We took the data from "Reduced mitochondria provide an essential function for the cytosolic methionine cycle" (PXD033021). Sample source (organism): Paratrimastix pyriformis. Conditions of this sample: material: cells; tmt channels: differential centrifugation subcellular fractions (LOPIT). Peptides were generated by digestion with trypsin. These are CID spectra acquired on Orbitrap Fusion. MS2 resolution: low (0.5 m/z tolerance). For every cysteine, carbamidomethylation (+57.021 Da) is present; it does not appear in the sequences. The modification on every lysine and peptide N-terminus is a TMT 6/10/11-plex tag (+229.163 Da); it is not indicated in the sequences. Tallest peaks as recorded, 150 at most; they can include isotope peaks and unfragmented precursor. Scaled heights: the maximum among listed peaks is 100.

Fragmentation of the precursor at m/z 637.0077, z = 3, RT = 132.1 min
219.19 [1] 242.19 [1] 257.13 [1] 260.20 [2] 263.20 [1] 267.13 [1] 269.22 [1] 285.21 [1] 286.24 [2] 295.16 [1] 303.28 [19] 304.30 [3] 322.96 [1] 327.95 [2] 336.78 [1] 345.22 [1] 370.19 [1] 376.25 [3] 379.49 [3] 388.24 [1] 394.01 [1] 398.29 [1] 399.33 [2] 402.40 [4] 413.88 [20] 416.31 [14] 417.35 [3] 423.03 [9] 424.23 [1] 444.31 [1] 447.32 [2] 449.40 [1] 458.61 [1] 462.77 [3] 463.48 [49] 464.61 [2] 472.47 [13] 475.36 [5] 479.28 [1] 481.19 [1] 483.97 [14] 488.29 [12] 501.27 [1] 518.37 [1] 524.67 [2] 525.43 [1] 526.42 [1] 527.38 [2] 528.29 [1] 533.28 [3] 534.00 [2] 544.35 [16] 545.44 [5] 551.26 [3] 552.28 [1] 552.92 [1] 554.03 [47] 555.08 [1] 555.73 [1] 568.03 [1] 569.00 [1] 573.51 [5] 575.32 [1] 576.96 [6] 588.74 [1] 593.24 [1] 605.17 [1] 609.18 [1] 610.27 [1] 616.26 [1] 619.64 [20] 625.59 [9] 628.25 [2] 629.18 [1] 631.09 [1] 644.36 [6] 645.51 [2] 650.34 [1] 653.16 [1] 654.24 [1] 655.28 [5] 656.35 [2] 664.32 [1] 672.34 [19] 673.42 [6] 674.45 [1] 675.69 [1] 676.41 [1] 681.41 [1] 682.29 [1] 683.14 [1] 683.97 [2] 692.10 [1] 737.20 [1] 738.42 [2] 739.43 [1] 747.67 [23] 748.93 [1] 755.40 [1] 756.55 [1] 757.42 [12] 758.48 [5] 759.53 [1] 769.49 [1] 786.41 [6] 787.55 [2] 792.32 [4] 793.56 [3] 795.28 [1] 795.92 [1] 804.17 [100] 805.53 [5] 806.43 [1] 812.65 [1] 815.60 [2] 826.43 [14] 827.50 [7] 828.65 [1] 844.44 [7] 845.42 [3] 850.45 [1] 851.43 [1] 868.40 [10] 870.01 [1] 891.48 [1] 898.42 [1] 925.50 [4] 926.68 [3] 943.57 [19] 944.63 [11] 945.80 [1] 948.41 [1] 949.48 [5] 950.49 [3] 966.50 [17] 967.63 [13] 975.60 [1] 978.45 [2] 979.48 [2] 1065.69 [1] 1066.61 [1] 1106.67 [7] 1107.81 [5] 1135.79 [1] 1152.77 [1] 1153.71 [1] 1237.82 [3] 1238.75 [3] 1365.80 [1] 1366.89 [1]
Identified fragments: 303.28 (y2); 402.40 (y6(2+)); 416.31 (y3); 417.35 (y3 isotope); 423.03 (b6(2+)); 463.48 (b7-H2O(2+)); 472.47 (b7(2+)); 483.97 (y7(2+)); 527.38 (y4-NH3); 528.29 (y4-NH3 isotope); 533.28 (y8(2+)); 544.35 (y4); 554.03 (b8(2+)); 576.96 (y9(2+)); 619.64 (b9(2+)); 644.36 (b4); 645.51 (b4 isotope); 672.34 (y5); 673.42 (y5 isotope); 747.67 (b11(2+)); 757.42 (b5); 758.48 (b5 isotope); 786.41 (y6-NH3); 787.55 (y6-NH3 isotope); 804.17 (b12(2+)); 826.43 (b6-H2O); 827.50 (b6-H2O isotope); 844.44 (b6); 845.42 (b6 isotope); 868.40 (b13(2+)); 925.50 (b7-H2O); 926.68 (b7-H2O isotope); 943.57 (b7); 944.63 (b7 isotope); 949.48 (y7-NH3); 950.49 (y7-NH3 isotope); 966.50 (y7); 967.63 (y7 isotope); 1106.67 (b8); 1107.81 (b8 isotope)
Best candidate: DVEALSVYMQQLQR
Match confidence: 99%
Mods: only the fixed ones
Formula: C80[13C]4H138N21[15N]O26S
Monoisotopic mass: 1907.9978 Da
Mass error: +1.8 ppm
Explained intensity: 74%
Backbone bonds with an ion: 10 of 13
Order not shown by the fragments: D1-A4